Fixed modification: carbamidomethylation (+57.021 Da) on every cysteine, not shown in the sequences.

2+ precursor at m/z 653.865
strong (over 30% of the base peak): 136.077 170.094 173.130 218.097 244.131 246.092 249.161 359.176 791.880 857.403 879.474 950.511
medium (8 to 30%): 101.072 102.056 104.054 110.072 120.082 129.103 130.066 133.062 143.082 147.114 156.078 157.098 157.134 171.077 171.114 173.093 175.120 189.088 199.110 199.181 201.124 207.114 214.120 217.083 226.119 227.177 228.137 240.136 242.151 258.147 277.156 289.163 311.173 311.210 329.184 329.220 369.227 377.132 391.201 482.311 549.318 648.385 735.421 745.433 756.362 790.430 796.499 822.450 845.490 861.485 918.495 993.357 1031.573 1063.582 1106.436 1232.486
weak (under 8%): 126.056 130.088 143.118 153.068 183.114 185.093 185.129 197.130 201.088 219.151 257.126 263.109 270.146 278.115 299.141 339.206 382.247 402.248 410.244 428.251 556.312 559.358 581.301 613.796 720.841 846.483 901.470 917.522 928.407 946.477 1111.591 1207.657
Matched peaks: 175.120: y1 +R, 289.163: y2 +N, 402.248: y3 +L, 549.318: y4 +F, 648.385: y5 +V, 735.421: y6 +S, 822.450: y7 +S, 879.474: y8 +G, 950.511: y9 +A, 1063.582: y10 +L, 1207.657: y12 +GS, 157.098: b2 +VG, 244.131: b3 +S, 428.251: b5 +LA, 226.119: b3-18, 339.206: b4-18, 410.244: b5-18, 129.103: a2, 240.136: int(GSL-18), 242.151: int(LAG), 258.147: int(GSL), 329.184: int(GSLA), 120.082: immonium F
Leading candidate: VGSLAGSSVFLNR
Estimated probability: 99%
Could also be: none
Modified residues: none
Explained intensity: 34%
Species: Homo sapiens
Observed mass: 1305.715 Da

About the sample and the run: The sample derives from Homo sapiens. The sample: method: Q Exactive, LC-MS/MS. The peptides come from proteins digested with trypsin. Which fragmentation method? HCD.